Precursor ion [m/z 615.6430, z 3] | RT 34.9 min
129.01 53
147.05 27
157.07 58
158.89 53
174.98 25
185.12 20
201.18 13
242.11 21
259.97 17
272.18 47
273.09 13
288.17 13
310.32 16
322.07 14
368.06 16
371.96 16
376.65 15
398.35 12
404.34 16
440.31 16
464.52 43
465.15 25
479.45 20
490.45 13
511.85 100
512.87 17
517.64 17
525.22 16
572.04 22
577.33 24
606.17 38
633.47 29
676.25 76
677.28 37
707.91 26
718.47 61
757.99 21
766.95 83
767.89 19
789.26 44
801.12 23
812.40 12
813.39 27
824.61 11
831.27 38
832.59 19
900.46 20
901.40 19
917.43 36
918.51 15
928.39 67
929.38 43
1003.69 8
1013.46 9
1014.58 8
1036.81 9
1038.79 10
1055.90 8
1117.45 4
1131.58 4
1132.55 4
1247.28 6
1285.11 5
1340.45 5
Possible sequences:
- RFSEGVLQPPSQDQEK, probability 99%
Modifications: none; Molecular formula: C79H125N23O28; Theoretical neutral mass: 1843.9064 Da; Error: +0.4 ppm; Matched intensity: 33%; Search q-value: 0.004; Organism: Mus musculus; Observed mass: 1843.907 Da; Residues the ladder does not order: R1-G5, P10-E15
Fragment annotation: 147.05 [y1+ +K]; 831.27 [y7+]; 928.39 [y8+ +P]; 464.52 [y8++]; 577.33 [b5+]; 676.25 [b6+ +V]; 789.26 [b7+ +L]; 917.43 [b8+ +Q]; 813.39 [y7-H2O+]; 129.01 [a1+ or y1-H2O+]; 677.28 [b6+ M+1]; 918.51 [b8+ M+1]; 929.38 [y8+ M+1]

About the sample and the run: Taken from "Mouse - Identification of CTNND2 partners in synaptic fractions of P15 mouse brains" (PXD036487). The origin of the sample is Mus musculus. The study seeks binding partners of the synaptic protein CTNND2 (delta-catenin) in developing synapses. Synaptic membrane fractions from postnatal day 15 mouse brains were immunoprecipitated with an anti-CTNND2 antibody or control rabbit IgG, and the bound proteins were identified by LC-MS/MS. Sample details: strain: Swiss; material: brain synaptic membrane fraction; time: postnatal day 15. Peptides were produced with trypsin as the protease. Spectra from Orbitrap Fusion, fragmentation method HCD. Fragment masses are of low resolution, good to about 0.5 m/z.